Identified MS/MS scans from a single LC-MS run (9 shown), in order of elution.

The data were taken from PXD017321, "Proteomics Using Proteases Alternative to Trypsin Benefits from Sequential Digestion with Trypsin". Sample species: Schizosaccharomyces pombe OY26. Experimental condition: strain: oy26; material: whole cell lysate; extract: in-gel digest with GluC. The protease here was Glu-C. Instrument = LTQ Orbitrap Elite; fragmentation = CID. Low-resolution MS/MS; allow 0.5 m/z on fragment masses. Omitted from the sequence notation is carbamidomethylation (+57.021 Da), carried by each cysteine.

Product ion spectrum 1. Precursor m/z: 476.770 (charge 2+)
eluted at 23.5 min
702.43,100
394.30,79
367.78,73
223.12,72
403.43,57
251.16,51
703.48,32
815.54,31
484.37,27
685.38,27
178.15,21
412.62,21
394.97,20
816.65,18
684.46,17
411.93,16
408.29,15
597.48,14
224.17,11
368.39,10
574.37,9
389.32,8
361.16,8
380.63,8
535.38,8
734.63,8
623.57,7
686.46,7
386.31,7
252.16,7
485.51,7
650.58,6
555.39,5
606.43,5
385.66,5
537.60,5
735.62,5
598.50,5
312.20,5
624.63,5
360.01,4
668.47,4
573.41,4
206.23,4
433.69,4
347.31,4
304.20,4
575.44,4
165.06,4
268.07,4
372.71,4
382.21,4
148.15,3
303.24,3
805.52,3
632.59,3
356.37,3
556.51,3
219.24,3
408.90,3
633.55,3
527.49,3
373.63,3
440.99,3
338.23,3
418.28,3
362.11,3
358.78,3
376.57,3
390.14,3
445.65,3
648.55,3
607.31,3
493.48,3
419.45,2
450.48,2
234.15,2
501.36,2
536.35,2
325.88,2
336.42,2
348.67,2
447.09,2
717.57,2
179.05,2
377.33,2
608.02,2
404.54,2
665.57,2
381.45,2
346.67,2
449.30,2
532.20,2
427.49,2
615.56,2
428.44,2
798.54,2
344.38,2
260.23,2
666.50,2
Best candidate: HIQRAKAE
ID confidence: 99%
Backbone bonds with an ion: 7 of 7 | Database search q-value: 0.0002 | Observed mass: 951.525 Da | Order not fixed by the main ion series: none
Fragment matches:
148.15 → y1
223.12 → a2
251.16 → b2
347.31 → y3
361.16 → b3-H2O
362.11 → b3-H2O+i
367.78 → b6(2+)
403.43 → b7(2+)
408.29 → y7(2+)
418.28 → y4
535.38 → b4
536.35 → b4+i
574.37 → y5
575.44 → y5+i
606.43 → b5
607.31 → b5+i
684.46 → y6-H2O
685.38 → y6-NH3
686.46 → y6-NH3+i
702.43 → y6
703.48 → y6+i
805.52 → b7
815.54 → y7
816.65 → y7+i

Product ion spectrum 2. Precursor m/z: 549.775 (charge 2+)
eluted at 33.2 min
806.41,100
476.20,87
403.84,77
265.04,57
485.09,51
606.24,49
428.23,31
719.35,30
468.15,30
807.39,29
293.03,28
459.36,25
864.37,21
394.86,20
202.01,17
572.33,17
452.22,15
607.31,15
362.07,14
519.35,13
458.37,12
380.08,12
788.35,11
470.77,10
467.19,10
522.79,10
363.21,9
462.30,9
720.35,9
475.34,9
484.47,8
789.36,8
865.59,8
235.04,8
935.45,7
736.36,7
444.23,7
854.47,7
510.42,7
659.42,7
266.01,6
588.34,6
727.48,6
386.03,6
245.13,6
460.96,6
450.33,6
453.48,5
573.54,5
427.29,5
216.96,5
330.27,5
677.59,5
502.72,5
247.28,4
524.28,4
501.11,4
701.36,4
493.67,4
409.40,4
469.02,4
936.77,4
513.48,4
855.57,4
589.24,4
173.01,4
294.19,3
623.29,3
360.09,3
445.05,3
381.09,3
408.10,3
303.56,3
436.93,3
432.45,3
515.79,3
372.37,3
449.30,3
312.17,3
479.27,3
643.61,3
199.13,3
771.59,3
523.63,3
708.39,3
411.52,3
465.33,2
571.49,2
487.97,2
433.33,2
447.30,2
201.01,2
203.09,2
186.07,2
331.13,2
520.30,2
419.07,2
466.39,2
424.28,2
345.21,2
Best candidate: YESLSRKSE
ID confidence: 99%
Backbone bonds with an ion: 8 of 8 | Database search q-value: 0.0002 | Observed mass: 1097.535 Da | Order not fixed by the main ion series: none
Fragment matches:
235.04 → y2
265.04 → a2
293.03 → b2
362.07 → b3-H2O
380.08 → b3
381.09 → b3+i
394.86 → y7-H2O(2+)
403.84 → y7(2+)
459.36 → y8-H2O(2+)
468.15 → y8(2+)
476.20 → b8(2+)
519.35 → y4
520.30 → y4+i
588.34 → y5-H2O
606.24 → y5
607.31 → y5+i
701.36 → y6-H2O
719.35 → y6
720.35 → y6+i
736.36 → b6
788.35 → y7-H2O
806.41 → y7
807.39 → y7+i
864.37 → b7
935.45 → y8

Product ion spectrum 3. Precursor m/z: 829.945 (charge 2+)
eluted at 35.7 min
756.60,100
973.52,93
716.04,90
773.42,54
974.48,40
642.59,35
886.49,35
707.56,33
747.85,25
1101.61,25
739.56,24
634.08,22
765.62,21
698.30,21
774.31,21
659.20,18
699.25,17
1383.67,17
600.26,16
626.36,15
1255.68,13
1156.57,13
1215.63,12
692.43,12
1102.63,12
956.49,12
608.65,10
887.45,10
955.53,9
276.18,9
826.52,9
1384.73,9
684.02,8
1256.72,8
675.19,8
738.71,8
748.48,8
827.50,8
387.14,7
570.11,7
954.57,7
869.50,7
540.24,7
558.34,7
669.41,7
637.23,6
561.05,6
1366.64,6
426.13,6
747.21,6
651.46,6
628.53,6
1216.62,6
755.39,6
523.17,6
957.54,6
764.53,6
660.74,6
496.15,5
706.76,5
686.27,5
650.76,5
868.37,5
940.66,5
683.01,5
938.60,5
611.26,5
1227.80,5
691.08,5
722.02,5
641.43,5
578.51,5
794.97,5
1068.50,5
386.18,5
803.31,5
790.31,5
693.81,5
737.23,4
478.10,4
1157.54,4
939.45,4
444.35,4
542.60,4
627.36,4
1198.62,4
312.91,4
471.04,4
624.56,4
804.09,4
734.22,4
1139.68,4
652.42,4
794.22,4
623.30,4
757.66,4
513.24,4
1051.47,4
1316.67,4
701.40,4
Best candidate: LDNTNKSINRVQKE
ID confidence: 99%
Backbone bonds with an ion: 11 of 13 | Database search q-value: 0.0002 | Observed mass: 1657.875 Da | Order not fixed by the main ion series: L1-D2, N9-R10
Fragment matches:
276.18 → y2
386.18 → y3-H2O
426.13 → b4-H2O
540.24 → b5-H2O
558.34 → b5
608.65 → y10(2+)
641.43 → y5-H2O
659.20 → y11(2+) or y5
669.41 → b6-NH3
686.27 → b6
692.43 → b12(2+)
716.04 → y12(2+)
756.60 → b13(2+)
773.42 → y6
774.31 → y6+i
886.49 → y7
887.45 → y7+i
955.53 → y8-H2O
956.49 → y8-NH3
957.54 → y8-NH3+i
973.52 → y8
974.48 → y8+i
1101.61 → y9
1102.63 → y9+i
1156.57 → b10
1157.54 → b10+i
1198.62 → y10-NH3
1215.63 → y10
1216.62 → y10+i
1255.68 → b11
1256.72 → b11+i
1316.67 → y11
1366.64 → b12-NH3
1383.67 → b12
1384.73 → b12+i

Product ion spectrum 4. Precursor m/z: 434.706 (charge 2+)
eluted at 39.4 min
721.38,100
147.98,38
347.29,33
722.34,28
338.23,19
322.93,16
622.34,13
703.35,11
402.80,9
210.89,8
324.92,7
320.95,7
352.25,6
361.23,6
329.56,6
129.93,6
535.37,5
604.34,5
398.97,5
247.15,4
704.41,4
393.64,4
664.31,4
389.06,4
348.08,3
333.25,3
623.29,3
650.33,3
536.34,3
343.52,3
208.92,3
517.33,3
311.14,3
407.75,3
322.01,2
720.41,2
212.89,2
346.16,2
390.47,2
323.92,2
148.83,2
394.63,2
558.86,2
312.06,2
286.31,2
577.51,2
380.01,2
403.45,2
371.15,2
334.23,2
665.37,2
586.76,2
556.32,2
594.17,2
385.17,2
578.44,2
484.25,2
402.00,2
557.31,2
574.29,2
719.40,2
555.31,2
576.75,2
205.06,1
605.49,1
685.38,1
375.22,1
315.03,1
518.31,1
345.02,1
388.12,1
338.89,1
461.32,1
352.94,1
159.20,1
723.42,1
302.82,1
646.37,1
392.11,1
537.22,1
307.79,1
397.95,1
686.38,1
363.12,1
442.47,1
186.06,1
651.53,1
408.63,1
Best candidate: FGKSDSVE
ID confidence: 99%
Backbone bonds with an ion: 7 of 7 | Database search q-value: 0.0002 | Observed mass: 867.397 Da | Order not fixed by the main ion series: none
Fragment matches:
147.98 → y1
210.89 → b4(2+)
247.15 → y2
333.25 → b3
517.33 → b5-H2O
535.37 → b5
604.34 → b6-H2O
605.49 → b6-H2O+i
622.34 → b6
623.29 → b6+i
664.31 → y6
665.37 → y6+i
703.35 → b7-H2O or y7-H2O
721.38 → y7
722.34 → y7+i

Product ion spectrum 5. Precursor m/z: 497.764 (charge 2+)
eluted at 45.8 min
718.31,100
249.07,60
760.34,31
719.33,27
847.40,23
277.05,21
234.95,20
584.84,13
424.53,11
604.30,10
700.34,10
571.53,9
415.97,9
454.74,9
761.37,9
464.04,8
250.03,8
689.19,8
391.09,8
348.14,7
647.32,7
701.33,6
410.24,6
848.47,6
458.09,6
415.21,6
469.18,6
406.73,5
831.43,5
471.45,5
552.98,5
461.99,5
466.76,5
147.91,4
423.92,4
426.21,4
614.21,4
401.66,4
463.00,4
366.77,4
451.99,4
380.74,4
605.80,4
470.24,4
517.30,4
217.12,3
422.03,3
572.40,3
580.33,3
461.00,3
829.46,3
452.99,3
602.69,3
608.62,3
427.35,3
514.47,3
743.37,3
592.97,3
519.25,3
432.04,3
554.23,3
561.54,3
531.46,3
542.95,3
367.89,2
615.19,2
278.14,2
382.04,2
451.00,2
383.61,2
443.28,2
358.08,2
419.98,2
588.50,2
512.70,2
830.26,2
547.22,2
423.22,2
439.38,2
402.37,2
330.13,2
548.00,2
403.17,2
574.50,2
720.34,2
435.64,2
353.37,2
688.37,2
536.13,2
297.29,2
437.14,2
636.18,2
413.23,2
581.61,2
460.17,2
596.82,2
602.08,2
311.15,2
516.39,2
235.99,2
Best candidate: YINKQLSE
ID confidence: 99%
Backbone bonds with an ion: 7 of 7 | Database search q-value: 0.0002 | Observed mass: 993.513 Da | Order not fixed by the main ion series: none
Fragment matches:
147.91 → y1
234.95 → y2
249.07 → a2
277.05 → b2
330.13 → y3-H2O
348.14 → y3
391.09 → b3
519.25 → b4
604.30 → y5
647.32 → b5
700.34 → y6-H2O
718.31 → y6
719.33 → y6+i
743.37 → b6-NH3
760.34 → b6
761.37 → b6+i
829.46 → b7-H2O
831.43 → y7
847.40 → b7
848.47 → b7+i

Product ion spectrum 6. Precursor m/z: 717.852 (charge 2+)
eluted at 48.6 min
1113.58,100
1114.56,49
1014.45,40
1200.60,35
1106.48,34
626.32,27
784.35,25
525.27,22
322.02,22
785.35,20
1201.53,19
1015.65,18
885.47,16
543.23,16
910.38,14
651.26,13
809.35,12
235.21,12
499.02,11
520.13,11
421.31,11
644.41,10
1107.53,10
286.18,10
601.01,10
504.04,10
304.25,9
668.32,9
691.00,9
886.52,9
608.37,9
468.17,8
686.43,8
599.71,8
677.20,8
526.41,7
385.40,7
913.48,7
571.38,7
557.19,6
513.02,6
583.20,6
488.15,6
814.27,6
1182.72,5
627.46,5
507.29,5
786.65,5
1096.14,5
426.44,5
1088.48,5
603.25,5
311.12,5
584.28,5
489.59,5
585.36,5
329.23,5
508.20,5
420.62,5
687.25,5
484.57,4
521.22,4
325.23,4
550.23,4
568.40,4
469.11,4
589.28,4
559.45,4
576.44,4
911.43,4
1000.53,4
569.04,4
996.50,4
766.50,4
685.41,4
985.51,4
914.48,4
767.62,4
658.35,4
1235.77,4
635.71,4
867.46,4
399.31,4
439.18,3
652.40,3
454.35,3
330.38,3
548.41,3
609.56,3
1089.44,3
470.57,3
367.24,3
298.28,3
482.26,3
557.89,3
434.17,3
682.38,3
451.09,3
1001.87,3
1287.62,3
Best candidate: AEKPVTSATEVSSE
ID confidence: 99%
Backbone bonds with an ion: 9 of 13 | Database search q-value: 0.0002 | Observed mass: 1433.689 Da | Order not fixed by the main ion series: A1-K3, P4-V5, S7-A8
Fragment matches:
235.21 → y2
311.12 → b3-H2O
322.02 → y3
329.23 → b3
421.31 → y4
507.29 → b5-H2O
525.27 → b5
526.41 → b5+i
550.23 → y5
601.01 → b12(2+)
608.37 → b6-H2O
609.56 → b6-H2O+i
626.32 → b6
627.46 → b6+i
644.41 → b13(2+)
651.26 → y6
652.40 → y6+i
685.41 → a7
784.35 → b8
809.35 → y8
867.46 → b9-H2O
885.47 → b9
886.52 → b9+i
910.38 → y9
911.43 → y9+i
996.50 → b10-H2O
1014.45 → b10
1088.48 → y11-H2O
1089.44 → y11-H2O+i
1106.48 → y11
1107.53 → y11+i
1113.58 → b11
1114.56 → b11+i
1200.60 → b12
1201.53 → b12+i
1287.62 → b13

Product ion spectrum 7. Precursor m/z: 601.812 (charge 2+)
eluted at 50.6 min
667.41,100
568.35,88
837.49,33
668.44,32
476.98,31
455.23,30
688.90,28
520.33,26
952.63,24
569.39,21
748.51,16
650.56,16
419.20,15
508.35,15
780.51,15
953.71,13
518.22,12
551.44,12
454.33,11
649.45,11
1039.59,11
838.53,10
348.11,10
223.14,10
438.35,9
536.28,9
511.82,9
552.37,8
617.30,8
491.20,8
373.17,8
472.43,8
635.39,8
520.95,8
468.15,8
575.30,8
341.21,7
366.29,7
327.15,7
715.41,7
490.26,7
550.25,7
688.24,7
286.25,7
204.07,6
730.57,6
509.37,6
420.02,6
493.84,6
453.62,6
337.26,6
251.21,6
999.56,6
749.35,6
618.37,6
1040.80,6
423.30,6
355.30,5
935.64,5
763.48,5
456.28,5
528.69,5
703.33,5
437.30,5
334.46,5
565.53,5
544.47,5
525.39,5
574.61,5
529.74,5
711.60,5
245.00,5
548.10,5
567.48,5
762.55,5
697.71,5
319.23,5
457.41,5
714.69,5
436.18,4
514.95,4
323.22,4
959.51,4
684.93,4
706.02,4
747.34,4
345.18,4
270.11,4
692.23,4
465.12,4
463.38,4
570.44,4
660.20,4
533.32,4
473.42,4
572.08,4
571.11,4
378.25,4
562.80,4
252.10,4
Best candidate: YSDGLVLNHGK
ID confidence: 99%
Backbone bonds with an ion: 9 of 10 | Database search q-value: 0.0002 | Observed mass: 1201.609 Da | Order not fixed by the main ion series: G10-K11
Fragment matches:
204.07 → y2
223.14 → a2
251.21 → b2
323.22 → y3-H2O
341.21 → y3
348.11 → b3-H2O
419.20 → y8(2+)
437.30 → y4-H2O
455.23 → y4
456.28 → y4+i
476.98 → y9(2+)
518.22 → b5-H2O
536.28 → b5
568.35 → y5
569.39 → y5+i
617.30 → b6-H2O
635.39 → b6
649.45 → y6-H2O
667.41 → y6
668.44 → y6+i
748.51 → b7
749.35 → b7+i
763.48 → y7-NH3
780.51 → y7
837.49 → y8
838.53 → y8+i
952.63 → y9
953.71 → y9+i
999.56 → b9
1039.59 → y10

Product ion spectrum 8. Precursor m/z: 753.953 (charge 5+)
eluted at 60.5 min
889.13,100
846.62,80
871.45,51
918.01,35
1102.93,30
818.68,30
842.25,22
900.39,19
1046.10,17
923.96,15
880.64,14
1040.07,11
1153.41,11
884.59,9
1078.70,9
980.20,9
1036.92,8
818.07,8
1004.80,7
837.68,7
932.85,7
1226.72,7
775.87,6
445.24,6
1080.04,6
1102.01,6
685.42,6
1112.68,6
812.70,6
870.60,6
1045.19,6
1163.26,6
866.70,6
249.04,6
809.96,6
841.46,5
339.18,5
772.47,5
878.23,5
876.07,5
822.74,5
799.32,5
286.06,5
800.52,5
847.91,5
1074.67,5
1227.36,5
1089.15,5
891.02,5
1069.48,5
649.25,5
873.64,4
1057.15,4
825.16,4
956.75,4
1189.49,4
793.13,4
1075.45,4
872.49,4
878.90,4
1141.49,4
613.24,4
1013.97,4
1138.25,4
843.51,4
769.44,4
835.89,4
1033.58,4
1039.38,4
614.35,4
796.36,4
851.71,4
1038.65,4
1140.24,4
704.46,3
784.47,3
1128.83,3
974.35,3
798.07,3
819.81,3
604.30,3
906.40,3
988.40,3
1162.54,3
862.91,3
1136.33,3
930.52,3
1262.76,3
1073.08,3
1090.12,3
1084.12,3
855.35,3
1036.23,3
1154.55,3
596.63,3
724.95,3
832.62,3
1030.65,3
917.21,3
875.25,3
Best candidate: VDAVSKDGPEASSAGATDEDDSERKSSAKDLTTPVTE
ID confidence: 90%
Backbone bonds with an ion: 5 of 36 | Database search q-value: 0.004 | Observed mass: 3764.729 Da | Order not fixed by the main ion series: V1-A3, V4-A11, S12-S27, A28-T33, P34-V35, T36-E37
Fragment matches:
249.04 → y2
286.06 → b3
445.24 → y4
1069.48 → b11
1074.67 → y10
1102.93 → y20-H2O(2+)
1153.41 → y21-H2O(2+)

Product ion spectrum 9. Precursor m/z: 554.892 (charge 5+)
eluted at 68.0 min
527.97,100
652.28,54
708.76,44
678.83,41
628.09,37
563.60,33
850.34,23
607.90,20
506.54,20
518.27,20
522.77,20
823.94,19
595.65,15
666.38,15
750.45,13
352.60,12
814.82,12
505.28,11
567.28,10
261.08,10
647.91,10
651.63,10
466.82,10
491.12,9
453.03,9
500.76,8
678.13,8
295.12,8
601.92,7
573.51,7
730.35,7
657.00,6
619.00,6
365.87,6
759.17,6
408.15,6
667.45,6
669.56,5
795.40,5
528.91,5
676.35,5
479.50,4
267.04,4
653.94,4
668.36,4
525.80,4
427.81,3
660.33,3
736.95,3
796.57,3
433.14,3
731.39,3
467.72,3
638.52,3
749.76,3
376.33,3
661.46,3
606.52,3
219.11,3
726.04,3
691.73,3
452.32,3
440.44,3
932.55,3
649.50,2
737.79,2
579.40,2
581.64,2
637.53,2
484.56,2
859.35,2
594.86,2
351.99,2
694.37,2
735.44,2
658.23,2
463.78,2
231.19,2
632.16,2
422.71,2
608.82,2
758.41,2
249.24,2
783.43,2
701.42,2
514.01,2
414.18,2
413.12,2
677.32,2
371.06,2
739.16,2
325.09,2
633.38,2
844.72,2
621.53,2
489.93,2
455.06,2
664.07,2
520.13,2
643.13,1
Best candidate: LRVAPEEHPCLLTEAPLNPKSNRE
ID confidence: 99%
Backbone bonds with an ion: 11 of 23 | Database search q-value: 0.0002 | Observed mass: 2769.424 Da | Order not fixed by the main ion series: L1-A4, P5-E6, P9-C10, A15-N18, P19-K20, S21-E24
Fragment matches:
440.44 → b4
466.82 → b8(2+) or b12-H2O(3+)
505.28 → y4
506.54 → b13(3+) or b9-H2O(2+)
527.97 → y9(2+) or y14(3+)
563.60 → y10(2+)
595.65 → b10(2+)
628.09 → y11(2+)
652.28 → b11(2+)
666.38 → b6
667.45 → b6+i
678.83 → y12(2+)
708.76 → b12(2+)
730.35 → y6
731.39 → y6+i
795.40 → b7
932.55 → b8